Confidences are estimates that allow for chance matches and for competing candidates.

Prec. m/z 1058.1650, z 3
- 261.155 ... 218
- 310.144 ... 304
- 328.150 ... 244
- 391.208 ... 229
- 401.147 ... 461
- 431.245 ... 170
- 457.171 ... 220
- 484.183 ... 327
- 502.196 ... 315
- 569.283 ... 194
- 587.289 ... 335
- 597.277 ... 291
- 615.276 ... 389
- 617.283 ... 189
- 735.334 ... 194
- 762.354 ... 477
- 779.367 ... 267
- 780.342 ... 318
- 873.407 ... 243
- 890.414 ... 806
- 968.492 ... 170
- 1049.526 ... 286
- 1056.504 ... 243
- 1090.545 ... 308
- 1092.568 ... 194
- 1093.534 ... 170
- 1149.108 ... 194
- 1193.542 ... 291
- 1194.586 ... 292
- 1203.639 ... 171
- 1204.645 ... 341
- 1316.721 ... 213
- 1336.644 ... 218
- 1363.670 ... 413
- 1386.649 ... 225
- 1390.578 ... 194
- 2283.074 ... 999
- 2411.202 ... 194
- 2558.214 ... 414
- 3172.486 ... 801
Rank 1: C(pam)PETLFQPSFIGMESAGIHETAYNSIMK
Confidence in the match: probable, 90%
Modifications: propionamide on C1
Precursor error: +0.5 ppm
Intensity explained: 58%
Bond coverage: 9 of 27
Residues whose order the peaks leave open: C1-E3, S9-A16, G17-I18, E20-K28
Identified fragments: PET internal at 328.150, b3+ at 401.147, b4-H2O+ at 484.183, b4+ at 502.196, a5+ at 587.289, y10++ at 597.277, b5+ at 615.276, b6+ at 762.354, b7+ at 890.414, y9+ at 1056.504, y20++ at 1093.534, y10+ at 1193.542, y12+ at 1363.670, y25++ at 1386.649, y21+ at 2283.074, y23+ at 2558.214, precursor+ at 3172.486

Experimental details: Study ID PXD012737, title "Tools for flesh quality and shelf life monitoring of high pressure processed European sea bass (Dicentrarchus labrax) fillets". Sample origin: Dicentrarchus labrax. Experimental condition: run type: pooled QC. Digest: trypsin. What were the spectra measured on? TripleTOF 5600.